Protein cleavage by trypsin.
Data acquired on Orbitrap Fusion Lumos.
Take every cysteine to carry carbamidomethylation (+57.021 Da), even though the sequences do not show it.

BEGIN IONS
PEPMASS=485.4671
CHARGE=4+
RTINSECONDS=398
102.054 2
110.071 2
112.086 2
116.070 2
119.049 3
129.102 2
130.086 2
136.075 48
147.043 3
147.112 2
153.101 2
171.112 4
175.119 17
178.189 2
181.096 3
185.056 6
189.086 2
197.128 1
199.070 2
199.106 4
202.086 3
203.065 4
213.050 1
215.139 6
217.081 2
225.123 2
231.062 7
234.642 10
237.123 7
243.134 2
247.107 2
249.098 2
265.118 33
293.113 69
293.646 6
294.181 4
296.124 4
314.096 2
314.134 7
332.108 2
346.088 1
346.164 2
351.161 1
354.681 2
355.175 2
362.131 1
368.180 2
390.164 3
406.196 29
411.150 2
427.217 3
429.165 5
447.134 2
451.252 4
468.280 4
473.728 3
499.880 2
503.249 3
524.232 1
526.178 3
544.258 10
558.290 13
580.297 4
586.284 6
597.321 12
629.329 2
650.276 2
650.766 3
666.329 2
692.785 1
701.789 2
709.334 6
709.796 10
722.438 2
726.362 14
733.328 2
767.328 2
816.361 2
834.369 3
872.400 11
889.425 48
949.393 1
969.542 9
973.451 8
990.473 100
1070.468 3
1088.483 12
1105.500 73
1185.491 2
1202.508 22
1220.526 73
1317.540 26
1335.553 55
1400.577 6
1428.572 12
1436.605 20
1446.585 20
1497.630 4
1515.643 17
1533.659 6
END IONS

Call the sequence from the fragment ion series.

For precursor m/z 485.4671 and charge 4+: neutral mass 1937.839 Da.

y ions read from the C-terminal end; the starting point is water plus a proton (19.018):
y1 175.119: +156.101 = R
y3 468.280: +293.161 = a mass that would fit H + R
y4 597.321: +129.041 = E
y5 726.362: +129.041 = E
y6 889.425: +163.063 = Y
y7 990.473: +101.048 = T
y8 1105.500: +115.027 = D
y9 1220.526: +115.026 = D
y10 1335.553: +115.027 = D
y11 1436.605: +101.052 = T
y12 1533.659: +97.054 = P
Gap from the last y ion to MH+: 405.19 = an open gap

b series, N-terminal residue first, counted from a proton (1.007):
b2 293.113: +292.106 = a mass that would fit E + Y
b3 406.196: +113.083 = L/I
b4 503.249: +97.053 = P

Putting the steps together: {292.106}LPTDDDTYEE{293.161}R. This is not a full sequence. Read L as L or I.

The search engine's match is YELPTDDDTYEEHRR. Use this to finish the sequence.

292.106 = YE (calculated 292.106)
293.161 = HR (calculated 293.160)
The whole peptide comes to 1937.839 Da, against 1937.839 measured.

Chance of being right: 99%
Peaks accounted for:
175.119  y1
468.280  y3
234.642  y3++
597.321  y4
726.362  y5
889.425  y6
990.473  y7
1105.500  y8
1220.526  y9
1335.553  y10
1436.605  y11
1533.659  y12
767.328  y12++
293.113  b2
406.196  b3
503.249  b4
451.252  y3-NH3
580.297  y4-NH3
709.334  y5-NH3
354.681  y5-H2O++
355.175  y5-NH3++
872.400  y6-NH3
973.451  y7-NH3
1088.483  y8-NH3
1202.508  y9-H2O
1317.540  y10-H2O
709.796  y11-H2O++
1515.643  y12-H2O
586.284  b5-H2O
265.118  a2
171.112  internal PT-CO
181.096  internal PT-H2O
189.086  internal TD-CO
199.070  internal TD-H2O
199.106  internal PT
203.065  internal DD-CO
215.139  internal EL-CO
217.081  internal TD
225.123  internal EL-H2O
231.062  internal DD
243.134  internal EL
296.124  internal PTD-H2O
314.096  internal TDD-H2O
314.134  internal PTD
332.108  internal TDD
346.088  internal DDD
427.217  internal LPTD
447.134  internal TDDD
102.054  imm(E)
110.071  imm(H)
112.086  imm(R-NH3)
136.075  imm(Y)